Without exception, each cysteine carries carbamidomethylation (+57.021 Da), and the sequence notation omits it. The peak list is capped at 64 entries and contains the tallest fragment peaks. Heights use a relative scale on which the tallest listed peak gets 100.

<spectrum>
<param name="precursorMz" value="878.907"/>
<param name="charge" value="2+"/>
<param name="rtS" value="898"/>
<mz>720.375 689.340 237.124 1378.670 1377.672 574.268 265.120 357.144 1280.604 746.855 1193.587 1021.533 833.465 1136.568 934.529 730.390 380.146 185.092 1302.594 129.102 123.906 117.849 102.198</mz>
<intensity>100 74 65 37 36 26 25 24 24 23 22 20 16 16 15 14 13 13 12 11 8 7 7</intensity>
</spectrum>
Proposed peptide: TYDPSGDSTLPTCSKK
P(correct): 99%
Chemical formula: C73H117N19O29S
Monoisotopic mass: 1755.7985 Da
Bond coverage: 7 of 15
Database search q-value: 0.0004
Protein's organism: Homo sapiens
Neutral mass: 1755.799 Da
Order taken from the database: T1-Y2, P4-S5, S8-T9, P11-K16
Peak labels: 129.102 = y1-H2O; 185.092 = int. PS; 237.124 = a2; 265.120 = b2; 357.144 = int. DPSG; 380.146 = b3; 574.268 = int. PTCSK; 689.340 = y13 2+; 720.375 = y6; 746.855 = y14 2+; 833.465 = y7; 1021.533 = y9; 1136.568 = y10; 1193.587 = y11; 1377.672 = y13; 1378.670 = y13 M+1

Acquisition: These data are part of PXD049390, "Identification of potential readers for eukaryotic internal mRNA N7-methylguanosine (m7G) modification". Biological source: Homo sapiens. Streptavidin bead pull-downs eluted in LDS buffer, short SDS-PAGE cut into 10 bands, in-gel trypsin digestion; nanoLC-MS/MS (NanoAcquity, Luna C18) on Orbitrap Fusion Lumos, data-dependent acquisition. The sample: strain: HepG2; material: cell lysate; extract: biotinylated RNA probe streptavidin pull-down; fraction: gel band 05. The sample was digested using trypsin. Mass spectrometer used: Orbitrap Fusion Lumos.